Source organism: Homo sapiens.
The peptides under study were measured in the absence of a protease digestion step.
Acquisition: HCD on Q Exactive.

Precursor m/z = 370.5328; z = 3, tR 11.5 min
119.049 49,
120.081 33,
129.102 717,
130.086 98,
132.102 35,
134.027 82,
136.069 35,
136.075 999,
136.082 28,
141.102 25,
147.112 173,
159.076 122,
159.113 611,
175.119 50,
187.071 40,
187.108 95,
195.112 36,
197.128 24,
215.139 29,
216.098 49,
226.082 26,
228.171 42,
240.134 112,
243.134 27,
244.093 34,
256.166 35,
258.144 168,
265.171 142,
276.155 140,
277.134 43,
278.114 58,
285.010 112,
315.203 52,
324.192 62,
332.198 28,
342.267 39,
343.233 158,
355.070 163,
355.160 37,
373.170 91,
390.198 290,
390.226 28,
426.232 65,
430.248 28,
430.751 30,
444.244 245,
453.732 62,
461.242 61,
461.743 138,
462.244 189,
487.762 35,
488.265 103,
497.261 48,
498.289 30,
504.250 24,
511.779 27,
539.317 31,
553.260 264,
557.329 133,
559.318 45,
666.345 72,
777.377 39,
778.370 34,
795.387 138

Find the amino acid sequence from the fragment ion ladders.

For precursor m/z 370.5328 and charge 3+: neutral mass 1108.577 Da.

Reading the y ions from the C-terminus, with water plus a proton (19.018) as the start:
y1 147.112: +128.094 = K
y2 276.155: +129.043 = E
y3 390.198: +114.043 = N
y4 553.260: +163.062 = Y
y5 666.345: +113.085 = L/I
y6 795.387: +129.042 = E
Gap from the last y ion to MH+: 314.20 = unidentified residues

The b series is read from the N-terminus and starts from a proton (1.007):
b2 187.108: +186.101 = perhaps S + V (order unknown)
b3 315.203: +128.095 = K
b4 444.244: +129.041 = E
b5 557.329: +113.085 = L/I

Sequence with mass gaps: {186.101}KELYNEK. Mass does not tell L from I, so L stands for either.

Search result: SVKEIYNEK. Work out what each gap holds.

186.101 = SV (calculated 186.100)
Calculated mass 1108.576 Da; observed 1108.577 Da.

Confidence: high, 99%
Annotation:
129.102 → y1-H2O
130.086 → y1-NH3
136.075 → imm(Y)
147.112 → y1
159.113 → a2
187.108 → b2
215.139 → internal EI-CO
216.098 → internal NE-CO
226.082 → internal NE-H2O
228.171 → internal VK
243.134 → internal EI
244.093 → internal NE
258.144 → y2-H2O
276.155 → y2
277.134 → y4^2
278.114 → internal YN
315.203 → b3
373.170 → y3-NH3
390.198 → y3
426.232 → b4-H2O
444.244 → b4
453.732 → y7-NH3^2
462.244 → y7^2
511.779 → y8^2
539.317 → b5-H2O
553.260 → y4
557.329 → b5
666.345 → y5
777.377 → y6-H2O
795.387 → y6